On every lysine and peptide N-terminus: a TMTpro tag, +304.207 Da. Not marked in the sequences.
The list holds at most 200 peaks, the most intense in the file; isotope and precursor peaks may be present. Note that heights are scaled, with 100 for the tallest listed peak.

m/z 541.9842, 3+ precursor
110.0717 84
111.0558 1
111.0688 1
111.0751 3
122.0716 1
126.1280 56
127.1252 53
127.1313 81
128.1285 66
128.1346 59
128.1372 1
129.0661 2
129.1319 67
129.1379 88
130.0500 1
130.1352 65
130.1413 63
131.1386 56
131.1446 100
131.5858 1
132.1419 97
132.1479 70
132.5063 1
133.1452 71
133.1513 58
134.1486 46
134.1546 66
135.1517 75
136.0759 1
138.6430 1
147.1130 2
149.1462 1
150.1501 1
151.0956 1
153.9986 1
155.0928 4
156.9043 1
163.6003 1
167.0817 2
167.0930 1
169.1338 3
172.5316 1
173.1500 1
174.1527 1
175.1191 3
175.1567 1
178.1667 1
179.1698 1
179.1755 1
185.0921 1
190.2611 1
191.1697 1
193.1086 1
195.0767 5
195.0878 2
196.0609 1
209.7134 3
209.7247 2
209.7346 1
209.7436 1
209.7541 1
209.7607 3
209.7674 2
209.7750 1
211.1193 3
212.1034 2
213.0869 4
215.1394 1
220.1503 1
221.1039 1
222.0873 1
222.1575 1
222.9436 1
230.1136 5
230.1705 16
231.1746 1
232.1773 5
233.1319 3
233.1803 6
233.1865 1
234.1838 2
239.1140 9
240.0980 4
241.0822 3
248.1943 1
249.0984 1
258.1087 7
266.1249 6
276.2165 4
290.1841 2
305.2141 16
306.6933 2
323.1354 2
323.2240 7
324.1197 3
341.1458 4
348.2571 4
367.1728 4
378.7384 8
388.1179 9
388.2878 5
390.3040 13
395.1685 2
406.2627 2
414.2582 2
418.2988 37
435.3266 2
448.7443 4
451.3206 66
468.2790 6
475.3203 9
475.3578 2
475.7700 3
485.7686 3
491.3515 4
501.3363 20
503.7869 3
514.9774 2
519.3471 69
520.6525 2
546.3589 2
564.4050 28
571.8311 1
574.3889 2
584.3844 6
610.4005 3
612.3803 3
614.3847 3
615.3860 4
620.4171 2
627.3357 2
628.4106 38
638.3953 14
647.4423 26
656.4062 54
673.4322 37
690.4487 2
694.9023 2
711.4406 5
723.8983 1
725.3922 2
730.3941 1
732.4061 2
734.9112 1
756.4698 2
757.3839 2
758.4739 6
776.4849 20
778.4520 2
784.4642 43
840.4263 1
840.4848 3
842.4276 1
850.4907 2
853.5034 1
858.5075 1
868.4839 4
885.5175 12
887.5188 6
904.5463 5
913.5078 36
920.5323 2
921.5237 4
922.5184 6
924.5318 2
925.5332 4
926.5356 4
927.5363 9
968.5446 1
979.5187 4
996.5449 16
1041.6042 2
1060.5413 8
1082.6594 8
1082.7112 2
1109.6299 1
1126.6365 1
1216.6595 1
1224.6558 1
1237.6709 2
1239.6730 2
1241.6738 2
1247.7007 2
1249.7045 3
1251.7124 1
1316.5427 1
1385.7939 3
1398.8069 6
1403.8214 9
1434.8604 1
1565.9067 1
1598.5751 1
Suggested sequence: ITHQEM[Oxidation]IK (99%)
Theoretical neutral mass: 1622.9311 Da
Precursor mass error: -0.2 ppm
Matched intensity: 84%
Species: Homo sapiens
Observed mass: 1622.931 Da
Annotation: 451.3206 (y1), 564.4050 (y2), 711.4406 (y3), 840.4848 (y4), 968.5446 (y5), 418.2988 (b1), 519.3471 (b2), 656.4062 (b3), 784.4642 (b4), 913.5078 (b5), 1060.5413 (b6), 647.4423 (y3-64), 776.4849 (y4-64), 904.5463 (y5-64), 475.7700 (y5-18^2+), 1041.6042 (y6-64), 501.3363 (b2-18), 638.3953 (b3-18), 448.7443 (b5-17^2+), 996.5449 (b6-64), 1109.6299 (b7-64), 390.3040 (a1), 491.3515 (a2), 628.4106 (a3), 756.4698 (a4), 885.5175 (a5), 520.6525 (precursor-64^3+), 211.1193 (int TH-28), 221.1039 (int TH-18), 230.1136 (int QE-28), 239.1140 (int TH), 240.0980 (int QE-18), 258.1087 (int QE), 266.1249 (int HQ), 367.1728 (int THQ), 395.1685 (int HQE), 110.0717 (imm. H), 305.2141 (tag ion), 126.1280 (reporter), 127.1252 (reporter), 127.1313 (reporter), 128.1285 (reporter), 128.1346 (reporter), 128.1372 (reporter), 129.1319 (reporter), 129.1379 (reporter), 130.1352 (reporter), 130.1413 (reporter), 131.1386 (reporter), 131.1446 (reporter), 132.1419 (reporter), 132.1479 (reporter), 133.1452 (reporter), 133.1513 (reporter), 134.1486 (reporter), 134.1546 (reporter), 135.1517 (reporter), 111.0751 (imm. H iso1)

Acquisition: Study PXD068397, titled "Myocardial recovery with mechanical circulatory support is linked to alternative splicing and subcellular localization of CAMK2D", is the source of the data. organism=Homo sapiens. The protease used was trypsin. Instrument of acquisition: Q Exactive HF-X. Charge deconvolution was applied to those fragments whose charge was readable.